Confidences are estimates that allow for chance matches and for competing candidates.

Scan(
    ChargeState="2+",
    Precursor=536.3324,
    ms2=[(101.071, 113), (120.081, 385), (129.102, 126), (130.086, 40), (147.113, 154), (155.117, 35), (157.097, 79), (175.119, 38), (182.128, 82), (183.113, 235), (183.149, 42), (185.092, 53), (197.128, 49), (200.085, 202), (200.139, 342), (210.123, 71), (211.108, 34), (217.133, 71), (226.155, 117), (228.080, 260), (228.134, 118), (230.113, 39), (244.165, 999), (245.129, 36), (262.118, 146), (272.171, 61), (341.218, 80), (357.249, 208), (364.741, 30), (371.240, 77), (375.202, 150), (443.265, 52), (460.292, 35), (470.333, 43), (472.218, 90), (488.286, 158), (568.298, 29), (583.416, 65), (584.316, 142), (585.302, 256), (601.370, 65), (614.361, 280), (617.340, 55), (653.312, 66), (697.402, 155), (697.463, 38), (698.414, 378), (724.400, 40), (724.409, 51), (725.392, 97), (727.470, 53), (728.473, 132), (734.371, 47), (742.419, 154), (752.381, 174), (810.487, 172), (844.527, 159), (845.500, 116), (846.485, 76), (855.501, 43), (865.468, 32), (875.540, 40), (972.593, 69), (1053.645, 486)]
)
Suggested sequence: QVFNLIIPK
Estimated probability: 99%
Theoretical neutral mass: 1070.6488 Da; Precursor error: +1.3 ppm; Matched intensity: 52%; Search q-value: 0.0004; Measured neutral mass: 1070.650 Da
Peak identities: 101.071 = a1, 120.081 = immonium F, 129.102 = y1-H2O, 130.086 = y1-NH3, 147.113 = y1, 200.139 = a2, 210.123 = b2-H2O, 211.108 = b2-NH3, 226.155 = y2-H2O, 228.134 = b2, 244.165 = y2, 262.118 = int(FN), 341.218 = int(NLI), 357.249 = y3, 375.202 = b3, 470.333 = y4, 472.218 = b4-NH3, 488.286 = int(FNLI), 583.416 = y5, 584.316 = b5-H2O, 585.302 = b5-NH3, 697.402 = b6-H2O, 697.463 = y6, 810.487 = b7-H2O, 844.527 = y7

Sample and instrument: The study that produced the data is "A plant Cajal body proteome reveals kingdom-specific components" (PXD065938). The sample under study is from Nicotiana benthamiana. Conditions of this sample: material: leaf nuclear fractions and isolated Cajal bodies; extract: fluorescence-activated sorted nuclei and particles, crosslink reversed; method: label-free, Orbitrap Exploris 480, top20 HCD; pooled peak list. Peptides were produced with trypsin as the protease. Fragments with a clear isotope pattern were recalculated as singly charged ions.